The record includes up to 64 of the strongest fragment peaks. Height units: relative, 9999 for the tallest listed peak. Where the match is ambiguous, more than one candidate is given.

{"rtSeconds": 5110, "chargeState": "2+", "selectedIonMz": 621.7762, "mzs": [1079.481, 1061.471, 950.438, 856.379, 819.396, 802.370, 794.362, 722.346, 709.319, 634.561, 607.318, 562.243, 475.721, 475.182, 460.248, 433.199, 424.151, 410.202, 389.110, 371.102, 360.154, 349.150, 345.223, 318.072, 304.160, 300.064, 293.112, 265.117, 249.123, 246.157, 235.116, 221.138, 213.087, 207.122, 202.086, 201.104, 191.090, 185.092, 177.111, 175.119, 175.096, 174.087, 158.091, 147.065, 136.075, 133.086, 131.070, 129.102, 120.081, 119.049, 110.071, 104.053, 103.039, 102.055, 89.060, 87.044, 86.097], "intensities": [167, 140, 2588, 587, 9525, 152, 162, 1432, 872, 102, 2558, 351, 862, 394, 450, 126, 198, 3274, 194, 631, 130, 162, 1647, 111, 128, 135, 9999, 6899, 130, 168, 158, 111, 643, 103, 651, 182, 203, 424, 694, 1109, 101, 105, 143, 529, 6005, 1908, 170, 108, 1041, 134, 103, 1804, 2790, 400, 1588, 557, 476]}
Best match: YEMPDFDVAR
Confidence: confident, 99%
Lower-ranked matches: nothing close
Modifications: none; Formula: C55H79N13O18S; Precursor mass error: -0.7 ppm; Explained intensity: 79%; Taxon: Homo sapiens; Stretches of unproven order: none
Assignments:
102.055 → imm E
104.053 → imm M
120.081 → imm F
136.075 → imm Y
158.091 → y1-NH3
175.119 → y1
185.092 → internal-PD-CO
213.087 → internal-PD
246.157 → y2
265.117 → a2
293.112 → b2
304.160 → y5^2
345.223 → y3
360.154 → internal-PDF
410.202 → y7^2
424.151 → b3
460.248 → y4
475.182 → internal-PDFD
475.721 → y8^2
607.318 → y5
722.346 → y6
802.370 → y7-NH3
819.396 → y7
950.438 → y8
1061.471 → y9-H2O
1079.481 → y9

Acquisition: Sample species: Homo sapiens. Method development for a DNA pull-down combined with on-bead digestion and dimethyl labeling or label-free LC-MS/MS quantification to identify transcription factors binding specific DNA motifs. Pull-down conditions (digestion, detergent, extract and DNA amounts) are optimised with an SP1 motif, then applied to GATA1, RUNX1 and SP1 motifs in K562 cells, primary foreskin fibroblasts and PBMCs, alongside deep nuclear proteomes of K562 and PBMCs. The sample: strain: K562; treatment: none (nuclear proteome); extract: nuclear extract, FASP digest; method: label-free, SAX fractionation; fraction: SAX pH 3. Fragmentation was carried out by HCD.